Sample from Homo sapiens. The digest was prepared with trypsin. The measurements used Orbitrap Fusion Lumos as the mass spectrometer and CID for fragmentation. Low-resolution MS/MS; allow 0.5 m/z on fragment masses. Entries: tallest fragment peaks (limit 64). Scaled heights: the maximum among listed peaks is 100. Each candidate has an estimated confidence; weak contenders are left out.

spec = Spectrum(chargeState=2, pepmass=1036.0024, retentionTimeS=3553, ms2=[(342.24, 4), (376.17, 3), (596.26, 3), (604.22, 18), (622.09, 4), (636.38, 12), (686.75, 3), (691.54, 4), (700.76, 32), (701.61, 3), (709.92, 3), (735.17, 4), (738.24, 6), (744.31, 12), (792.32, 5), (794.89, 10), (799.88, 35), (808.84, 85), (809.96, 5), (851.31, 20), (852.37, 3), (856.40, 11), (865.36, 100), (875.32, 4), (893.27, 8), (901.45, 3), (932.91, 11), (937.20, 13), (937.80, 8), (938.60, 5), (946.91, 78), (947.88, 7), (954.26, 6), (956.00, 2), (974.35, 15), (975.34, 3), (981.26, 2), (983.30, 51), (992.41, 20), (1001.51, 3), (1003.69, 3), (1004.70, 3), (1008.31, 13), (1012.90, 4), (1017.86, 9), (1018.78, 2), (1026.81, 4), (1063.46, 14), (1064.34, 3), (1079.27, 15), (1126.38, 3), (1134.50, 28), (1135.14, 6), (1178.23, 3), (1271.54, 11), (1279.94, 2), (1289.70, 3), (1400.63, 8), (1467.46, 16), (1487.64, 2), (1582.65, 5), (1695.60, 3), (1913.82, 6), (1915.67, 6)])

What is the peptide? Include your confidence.
(tmtpro)-ALDSTTVAAHESEIYC(cam) (secure, 99%)

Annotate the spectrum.
a6 or b14(2+) 865.36
b13(2+) 808.84
b15(2+) 946.91
b13-H2O(2+) 799.88
b11(2+) 700.76
b9 1134.50
b7 992.41
b3 604.22
y13 1467.46
b7-H2O 974.35
y9 1079.27
b8 1063.46
y7 937.20
y8 1008.31
b12(2+) 744.31
b10(2+) 636.38
b10 1271.54
b14-H2O(2+) 856.40
b6 893.27
b11 1400.63
y14 1582.65
b5 792.32
b6-H2O 875.32
precursor-H2O(2+) 1026.81
b7-H2O isotope 975.34
b8 isotope 1064.34
b1 376.17
y15 1695.60
y10 1178.23
b12 1487.64